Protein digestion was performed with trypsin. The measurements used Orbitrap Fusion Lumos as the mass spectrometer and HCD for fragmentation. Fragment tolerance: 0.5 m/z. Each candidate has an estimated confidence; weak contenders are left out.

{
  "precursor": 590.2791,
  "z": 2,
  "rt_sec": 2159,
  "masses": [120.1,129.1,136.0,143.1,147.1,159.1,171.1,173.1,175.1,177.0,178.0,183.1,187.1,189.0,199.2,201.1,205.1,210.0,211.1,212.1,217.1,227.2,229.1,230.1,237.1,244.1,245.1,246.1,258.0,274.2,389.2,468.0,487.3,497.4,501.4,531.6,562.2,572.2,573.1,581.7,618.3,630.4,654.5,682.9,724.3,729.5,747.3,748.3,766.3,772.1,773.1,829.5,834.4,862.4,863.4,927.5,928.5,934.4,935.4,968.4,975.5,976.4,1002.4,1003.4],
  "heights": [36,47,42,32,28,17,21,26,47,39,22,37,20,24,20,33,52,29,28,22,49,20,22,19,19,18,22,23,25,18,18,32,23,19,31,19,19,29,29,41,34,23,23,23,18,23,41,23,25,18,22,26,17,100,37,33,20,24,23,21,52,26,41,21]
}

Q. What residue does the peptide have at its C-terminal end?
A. Arginine, symbol R.

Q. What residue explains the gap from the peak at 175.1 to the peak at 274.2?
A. Observed difference: 99.1. Matching residue: valine (V). Residue mass: 99.1.

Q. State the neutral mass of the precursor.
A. The m/z less the proton mass (1.00728), all multiplied by 2, is 1178.544 Da.

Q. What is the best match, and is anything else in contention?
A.
  TCLDEMNVVR (prob. 99%)

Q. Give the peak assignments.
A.
y1: 175.1
a2: 177.0
b2-18: 187.1
b2: 205.1
y2: 274.2
y4: 487.3
b5: 562.2
prec-18^2+: 581.7
y5: 618.3
y6: 747.3
y6 M+1: 748.3
y7: 862.4
y7 M+1: 863.4
y8: 975.5
y8 M+1: 976.4

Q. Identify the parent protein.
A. Protein kinase C-binding protein NELL2 (NELL2, Q99435), residues 772 to 781.

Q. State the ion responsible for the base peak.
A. m/z 862.4 = y7; the last 7 residues (DEMNVVR), charge 1+.

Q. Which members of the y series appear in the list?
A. y1, y2, y4, y5, y6, y7 and y8.

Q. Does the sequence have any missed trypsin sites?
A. There are none.